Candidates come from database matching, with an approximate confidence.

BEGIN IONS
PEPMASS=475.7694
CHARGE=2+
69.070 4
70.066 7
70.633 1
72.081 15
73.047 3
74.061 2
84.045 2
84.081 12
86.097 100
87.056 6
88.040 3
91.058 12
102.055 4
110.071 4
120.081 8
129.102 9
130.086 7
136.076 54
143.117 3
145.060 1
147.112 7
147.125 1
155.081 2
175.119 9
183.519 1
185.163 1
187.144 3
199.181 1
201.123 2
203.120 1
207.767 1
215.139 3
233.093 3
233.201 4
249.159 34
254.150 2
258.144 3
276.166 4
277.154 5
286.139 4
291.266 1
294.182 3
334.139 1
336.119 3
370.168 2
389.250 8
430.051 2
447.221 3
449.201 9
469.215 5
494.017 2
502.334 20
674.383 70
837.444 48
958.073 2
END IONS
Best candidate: IYD[Carbamidomethyl]LITR
Posterior probability: 90%
PTMs: carbamidomethylation on D3
Mass error: +1.0 ppm
Intensity explained: 72%
Cleavages seen: 6 of 6
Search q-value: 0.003
Protein match: Polysaccharide export protein (Fjoh_0353, A5FN31)
Protein's organism: Flavobacterium johnsoniae
Precursor neutral mass: 949.524 Da
Residues the ladder does not order: none
Explained peaks: 74.061 (Imm-T), 86.097 (Imm-L/I), 136.076 (Imm-Y), 175.119 (y1), 187.144 (internal-IT-CO), 215.139 (internal-IT), 249.159 (a2), 258.144 (internal-D[Carbamidomethyl]L-CO), 276.166 (y2), 277.154 (b2), 286.139 (internal-D[Carbamidomethyl]L), 336.119 (internal-YD[Carbamidomethyl]), 389.250 (y3), 449.201 (b3), 502.334 (y4), 674.383 (y5), 837.444 (y6)

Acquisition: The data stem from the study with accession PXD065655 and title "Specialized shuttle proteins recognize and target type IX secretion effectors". The sample was taken from Flavobacterium johnsoniae. The sample: strain: CJ1827 (streptomycin-resistant derivative of ATCC 17061); material: cell lysate; medium: Casitone Yeast Extract (CYE); extract: anti-GFP co-immunoprecipitation after DSSO cross-linking. Proteolysis was carried out with trypsin. Spectrometer: Q Exactive Plus. Peaks come from MaxQuant's processed lists, in which most multiply charged fragments are given as 1+.